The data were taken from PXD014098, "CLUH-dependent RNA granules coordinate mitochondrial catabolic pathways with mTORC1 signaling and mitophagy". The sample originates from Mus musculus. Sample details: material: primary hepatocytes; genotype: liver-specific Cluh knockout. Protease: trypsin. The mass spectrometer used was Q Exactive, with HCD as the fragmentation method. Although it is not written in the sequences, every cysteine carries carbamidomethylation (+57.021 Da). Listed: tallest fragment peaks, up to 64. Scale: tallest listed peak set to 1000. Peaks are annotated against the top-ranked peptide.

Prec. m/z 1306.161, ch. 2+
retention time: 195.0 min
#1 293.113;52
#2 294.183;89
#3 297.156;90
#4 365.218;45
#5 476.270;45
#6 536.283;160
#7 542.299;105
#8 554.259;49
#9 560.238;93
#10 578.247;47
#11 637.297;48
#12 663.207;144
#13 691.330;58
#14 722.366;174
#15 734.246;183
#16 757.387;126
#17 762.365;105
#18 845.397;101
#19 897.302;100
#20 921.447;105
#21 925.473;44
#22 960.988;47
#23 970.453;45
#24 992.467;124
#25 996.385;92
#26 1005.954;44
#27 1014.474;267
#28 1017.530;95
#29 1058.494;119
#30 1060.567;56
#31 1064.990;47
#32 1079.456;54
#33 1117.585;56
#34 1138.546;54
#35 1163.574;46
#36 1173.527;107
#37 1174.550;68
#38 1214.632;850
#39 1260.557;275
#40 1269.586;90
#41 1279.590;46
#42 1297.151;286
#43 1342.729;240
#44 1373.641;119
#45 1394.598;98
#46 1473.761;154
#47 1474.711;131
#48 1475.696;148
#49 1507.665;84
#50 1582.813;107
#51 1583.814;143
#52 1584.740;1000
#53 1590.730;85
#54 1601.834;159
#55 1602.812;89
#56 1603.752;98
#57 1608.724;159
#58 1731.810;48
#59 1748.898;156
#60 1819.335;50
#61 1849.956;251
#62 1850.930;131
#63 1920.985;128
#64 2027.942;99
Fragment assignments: 294.18 = y2+, 365.22 = y3+, 536.28 = y5+, 722.37 = y6+, 1060.57 = y10+, 1117.59 = y11+, 1214.63 = y12+, 1342.73 = y13+, 1473.76 = y14+, 1601.83 = y15+, 1748.90 = y16+, 1849.96 = y17+, 925.47 = y17++, 1920.99 = y18+, 960.99 = y18++, 1017.53 = y19++, 1163.57 = y21++, 578.25 = b5+, 691.33 = b6+, 762.37 = b7+, 1138.55 = b10+, 1269.59 = b11+, 560.24 = b5-H2O+, 845.40 = b8-H2O+, 992.47 = b9-H2O+, 1058.49 = b20-NH3++, 1297.15 = parent-H2O++, 293.11 = internal-YE
First choice: EGVYELATFQMKPGGPALWGNAFK
Assignment confidence: confident, 99%
Elemental formula: C122H179N29O33S
Calculated mass: 2610.2941 Da
Share of listed intensity explained: 46%
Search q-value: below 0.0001
Observed mass: 2610.307 Da
Residues whose order the peaks leave open: E1-V3, Y4-E5, G15-L18, G20-N21, F23-K24